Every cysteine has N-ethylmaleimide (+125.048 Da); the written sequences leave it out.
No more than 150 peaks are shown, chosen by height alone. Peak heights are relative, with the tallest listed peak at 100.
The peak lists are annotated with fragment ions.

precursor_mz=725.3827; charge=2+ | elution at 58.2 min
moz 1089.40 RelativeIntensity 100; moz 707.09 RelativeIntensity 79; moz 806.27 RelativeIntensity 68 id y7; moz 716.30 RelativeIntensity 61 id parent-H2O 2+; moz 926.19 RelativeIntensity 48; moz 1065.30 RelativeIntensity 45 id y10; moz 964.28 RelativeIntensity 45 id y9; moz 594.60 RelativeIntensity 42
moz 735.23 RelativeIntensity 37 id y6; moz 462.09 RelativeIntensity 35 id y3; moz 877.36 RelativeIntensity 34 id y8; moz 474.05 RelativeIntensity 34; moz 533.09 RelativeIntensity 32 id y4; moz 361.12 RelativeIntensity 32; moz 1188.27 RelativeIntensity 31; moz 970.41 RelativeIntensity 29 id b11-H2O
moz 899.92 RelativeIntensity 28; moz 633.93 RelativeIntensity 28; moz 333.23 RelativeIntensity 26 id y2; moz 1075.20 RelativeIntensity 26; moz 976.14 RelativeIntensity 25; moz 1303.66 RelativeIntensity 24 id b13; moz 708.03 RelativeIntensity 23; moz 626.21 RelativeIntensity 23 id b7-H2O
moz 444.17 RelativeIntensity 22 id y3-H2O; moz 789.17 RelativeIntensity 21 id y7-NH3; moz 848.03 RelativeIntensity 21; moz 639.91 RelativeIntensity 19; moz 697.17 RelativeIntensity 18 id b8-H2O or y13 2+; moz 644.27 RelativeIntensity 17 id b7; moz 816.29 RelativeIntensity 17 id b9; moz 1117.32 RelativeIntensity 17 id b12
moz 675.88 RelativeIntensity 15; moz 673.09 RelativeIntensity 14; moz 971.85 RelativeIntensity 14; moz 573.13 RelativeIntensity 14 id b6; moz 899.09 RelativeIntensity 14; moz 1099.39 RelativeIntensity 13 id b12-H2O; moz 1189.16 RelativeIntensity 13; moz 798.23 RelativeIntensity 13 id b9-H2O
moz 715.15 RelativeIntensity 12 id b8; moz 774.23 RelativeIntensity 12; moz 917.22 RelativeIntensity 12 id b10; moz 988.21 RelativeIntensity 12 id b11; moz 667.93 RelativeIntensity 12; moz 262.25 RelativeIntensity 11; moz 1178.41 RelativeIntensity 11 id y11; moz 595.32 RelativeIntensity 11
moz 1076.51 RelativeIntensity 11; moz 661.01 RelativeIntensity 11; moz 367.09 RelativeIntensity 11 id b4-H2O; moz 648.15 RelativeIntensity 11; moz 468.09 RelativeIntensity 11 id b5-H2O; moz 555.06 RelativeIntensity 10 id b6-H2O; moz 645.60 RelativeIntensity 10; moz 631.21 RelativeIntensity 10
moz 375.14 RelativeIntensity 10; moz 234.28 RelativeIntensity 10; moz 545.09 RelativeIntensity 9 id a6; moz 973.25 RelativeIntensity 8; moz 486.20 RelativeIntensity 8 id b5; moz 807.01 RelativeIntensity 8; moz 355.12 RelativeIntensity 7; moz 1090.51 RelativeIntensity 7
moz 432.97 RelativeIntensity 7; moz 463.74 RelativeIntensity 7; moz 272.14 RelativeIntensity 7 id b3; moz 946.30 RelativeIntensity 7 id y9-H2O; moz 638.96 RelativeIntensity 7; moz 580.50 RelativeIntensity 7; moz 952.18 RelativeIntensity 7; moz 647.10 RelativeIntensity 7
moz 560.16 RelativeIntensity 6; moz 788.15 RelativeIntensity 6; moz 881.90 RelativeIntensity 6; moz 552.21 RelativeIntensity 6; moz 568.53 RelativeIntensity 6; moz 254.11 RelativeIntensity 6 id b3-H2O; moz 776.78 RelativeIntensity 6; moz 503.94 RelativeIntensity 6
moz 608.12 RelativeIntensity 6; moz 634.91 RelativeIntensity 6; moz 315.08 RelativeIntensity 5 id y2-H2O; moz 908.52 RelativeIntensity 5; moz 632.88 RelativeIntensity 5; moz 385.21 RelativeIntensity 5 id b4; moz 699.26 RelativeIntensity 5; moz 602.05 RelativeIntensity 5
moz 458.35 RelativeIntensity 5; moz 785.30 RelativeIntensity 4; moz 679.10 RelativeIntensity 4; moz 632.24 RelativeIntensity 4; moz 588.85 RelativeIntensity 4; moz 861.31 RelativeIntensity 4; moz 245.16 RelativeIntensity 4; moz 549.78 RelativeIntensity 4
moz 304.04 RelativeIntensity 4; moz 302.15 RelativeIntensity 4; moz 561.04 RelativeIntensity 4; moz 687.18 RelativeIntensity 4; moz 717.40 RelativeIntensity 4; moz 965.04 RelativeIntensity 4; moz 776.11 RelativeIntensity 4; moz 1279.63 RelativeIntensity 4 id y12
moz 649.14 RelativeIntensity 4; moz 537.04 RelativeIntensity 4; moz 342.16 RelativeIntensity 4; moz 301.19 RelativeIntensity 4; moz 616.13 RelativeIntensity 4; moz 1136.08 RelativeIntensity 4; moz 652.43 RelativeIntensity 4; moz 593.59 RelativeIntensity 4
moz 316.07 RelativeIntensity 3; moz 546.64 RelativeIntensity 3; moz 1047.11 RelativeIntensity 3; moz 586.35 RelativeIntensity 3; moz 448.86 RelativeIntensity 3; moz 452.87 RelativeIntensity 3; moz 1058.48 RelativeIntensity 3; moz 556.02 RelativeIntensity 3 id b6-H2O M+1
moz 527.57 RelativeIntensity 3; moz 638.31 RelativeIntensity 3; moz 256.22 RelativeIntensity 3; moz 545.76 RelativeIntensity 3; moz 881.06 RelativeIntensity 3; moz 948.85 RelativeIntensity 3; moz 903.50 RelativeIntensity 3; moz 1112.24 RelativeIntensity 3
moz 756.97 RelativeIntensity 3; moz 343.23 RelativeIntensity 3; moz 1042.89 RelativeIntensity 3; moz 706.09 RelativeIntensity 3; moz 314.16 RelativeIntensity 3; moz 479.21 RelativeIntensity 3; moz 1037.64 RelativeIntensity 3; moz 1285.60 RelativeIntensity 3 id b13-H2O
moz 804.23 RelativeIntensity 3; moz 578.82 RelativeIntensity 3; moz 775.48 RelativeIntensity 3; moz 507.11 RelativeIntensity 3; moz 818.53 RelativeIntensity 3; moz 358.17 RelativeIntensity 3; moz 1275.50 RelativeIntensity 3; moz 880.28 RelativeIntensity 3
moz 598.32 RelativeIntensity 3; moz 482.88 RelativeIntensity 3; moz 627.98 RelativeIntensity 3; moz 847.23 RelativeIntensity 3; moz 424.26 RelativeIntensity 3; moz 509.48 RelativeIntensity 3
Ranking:
1) GITITSAATTAEWK, almost certain, 99%
Formula: C64H104N16O22; Monoisotopic mass: 1448.7511 Da; Precursor mass error: -0.2 ppm; Intensity explained: 41%; Bonds covered: 12 of 13; Order taken from the database: G1-I2

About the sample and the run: Protease used: trypsin. Recorded with CID fragmentation (instrument: Orbitrap Fusion Lumos). The fragment scans are low resolution (about ±0.5 m/z).